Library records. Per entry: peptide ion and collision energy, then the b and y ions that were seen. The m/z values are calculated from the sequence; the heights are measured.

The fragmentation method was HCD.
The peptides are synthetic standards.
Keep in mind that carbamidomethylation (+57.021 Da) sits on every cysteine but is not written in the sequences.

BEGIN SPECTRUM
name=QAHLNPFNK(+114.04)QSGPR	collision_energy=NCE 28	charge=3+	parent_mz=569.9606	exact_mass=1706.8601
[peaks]
175.119: 6 = y1; 200.103: 3 = b2;
272.172: 6 = y2; 282.648: 2 = b5 2+;
329.193: 17 = y3; 331.174: 4 = b6 2+;
337.162: 4 = b3; 393.714: 13 = y6 2+;
416.225: 47 = y4; 450.246: 3 = b4;
450.736: 7 = y7 2+; 544.284: 49 = y5;
564.289: 100 = b5; 572.797: 27 = y9 2+;
582.799: 6 = b9 2+; 629.818: 7 = y10 2+;
661.342: 5 = b6; 754.889: 10 = y12 2+;
786.422: 22 = y6; 790.408: 5 = y13 2+;
808.410: 8 = b7; 900.465: 36 = y7;
922.453: 10 = b8; 1144.586: 4 = y9
END SPECTRUM

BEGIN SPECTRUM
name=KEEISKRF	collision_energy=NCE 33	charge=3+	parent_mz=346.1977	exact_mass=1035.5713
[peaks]
166.086: 9 = y1; 258.145: 3 = b2;
269.161: 8 = y4 2+; 322.187: 24 = y2;
325.703: 8 = y5 2+; 387.187: 22 = b3;
450.282: 29 = y3; 454.745: 4 = y7 2+;
537.314: 100 = y4; 650.398: 28 = y5;
779.441: 5 = y6
END SPECTRUM

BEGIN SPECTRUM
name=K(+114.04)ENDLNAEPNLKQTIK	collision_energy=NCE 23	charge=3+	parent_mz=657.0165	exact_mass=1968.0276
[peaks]
147.113: 12 = y1; 260.197: 3 = y2;
361.245: 2 = y3; 372.188: 16 = b2;
414.696: 16 = b6 2+; 450.215: 17 = b7 2+;
471.293: 100 = y8 2+; 486.231: 4 = b3;
489.303: 5 = y4; 514.736: 11 = b8 2+;
535.814: 7 = y9 2+; 571.332: 9 = y10 2+;
601.258: 11 = b4; 617.398: 6 = y5;
628.354: 12 = y11 2+; 676.826: 2 = b11 2+;
684.896: 13 = y12 2+; 714.342: 15 = b5;
730.482: 3 = y6; 742.409: 10 = y13 2+;
799.431: 53 = y14 2+; 828.385: 15 = b6;
844.525: 5 = y7; 855.426: 12 = b14 2+;
863.952: 13 = y15 2+; 899.422: 17 = b7;
911.968: 9 = b15 2+; 941.578: 71 = y8;
1028.464: 31 = b8; 1070.620: 6 = y9
END SPECTRUM

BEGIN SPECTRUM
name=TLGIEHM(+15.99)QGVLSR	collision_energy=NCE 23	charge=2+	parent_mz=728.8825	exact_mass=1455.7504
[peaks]
272.160: 14 = b3; 375.235: 14 = y3;
472.243: 14 = y8 2+; 621.817: 100 = y11 2+;
806.419: 14 = y7; 943.478: 29 = y8;
1072.520: 29 = y9
END SPECTRUM

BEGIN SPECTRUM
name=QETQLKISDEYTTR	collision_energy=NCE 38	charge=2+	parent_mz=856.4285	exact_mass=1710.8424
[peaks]
175.119: 28 = y1; 258.108: 27 = b2;
276.167: 7 = y2; 359.156: 25 = b3;
377.214: 8 = y3; 487.215: 5 = b4;
540.278: 27 = y4; 556.783: 6 = y9 2+;
669.320: 69 = y5; 784.347: 14 = y6;
871.379: 81 = y7; 984.463: 100 = y8;
1112.558: 76 = y9; 1225.642: 39 = y10;
1353.701: 13 = y11; 1454.749: 15 = y12
END SPECTRUM

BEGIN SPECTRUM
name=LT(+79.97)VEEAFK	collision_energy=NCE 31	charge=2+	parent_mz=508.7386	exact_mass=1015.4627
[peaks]
147.113: 28 = y1; 294.181: 46 = y2;
295.105: 12 = b2; 312.155: 4 = y5 2+;
361.690: 3 = y6 2+; 365.218: 42 = y3;
494.261: 44 = y4; 623.304: 100 = y5;
722.372: 89 = y6; 903.386: 8 = y7
END SPECTRUM

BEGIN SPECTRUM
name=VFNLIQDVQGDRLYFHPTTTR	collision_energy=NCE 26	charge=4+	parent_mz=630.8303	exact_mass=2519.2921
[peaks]
247.144: 30 = b2; 288.161: 5 = y5 2+;
356.690: 3 = y6 2+; 361.187: 37 = b3;
430.225: 1 = y7 2+; 474.271: 14 = b4;
478.262: 1 = y4; 488.585: 2 = y12 3+;
531.271: 2 = y13 3+; 564.294: 6 = y14 3+;
575.315: 25 = y5; 587.355: 4 = b5;
602.636: 13 = y15 3+; 645.322: 67 = y16 3+;
683.017: 100 = y17 3+; 712.374: 4 = y6;
715.369: 1 = b18 3+; 720.711: 37 = y18 3+;
732.373: 8 = y12 2+; 758.726: 82 = y19 3+;
796.402: 11 = y13 2+; 807.749: 17 = y20 3+;
845.937: 9 = y14 2+; 859.442: 2 = y7;
903.450: 22 = y15 2+; 967.479: 41 = y16 2+;
1024.021: 24 = y17 2+; 1080.563: 2 = y18 2+
END SPECTRUM

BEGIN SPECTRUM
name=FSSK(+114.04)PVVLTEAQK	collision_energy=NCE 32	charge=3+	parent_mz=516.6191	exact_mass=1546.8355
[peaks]
147.113: 24 = y1; 235.108: 16 = b2;
275.171: 14 = y2; 345.195: 4 = y6 2+;
346.208: 24 = y3; 380.703: 6 = b6 2+;
475.251: 30 = y4; 564.278: 16 = b4;
576.299: 99 = y5; 661.330: 8 = b5;
689.383: 100 = y6; 760.399: 36 = b6;
788.451: 44 = y7; 859.467: 25 = b7;
887.520: 5 = y8; 984.572: 22 = y9
END SPECTRUM

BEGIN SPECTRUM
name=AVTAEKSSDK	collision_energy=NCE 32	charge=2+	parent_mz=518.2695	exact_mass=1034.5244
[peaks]
147.113: 16 = y1; 171.113: 38 = b2;
272.160: 8 = b3; 382.693: 14 = y7 2+;
433.217: 74 = y8 2+; 436.204: 12 = y4;
482.751: 15 = y9 2+; 564.299: 16 = y5;
693.341: 23 = y6; 764.378: 42 = y7;
865.426: 100 = y8; 889.426: 7 = b9
END SPECTRUM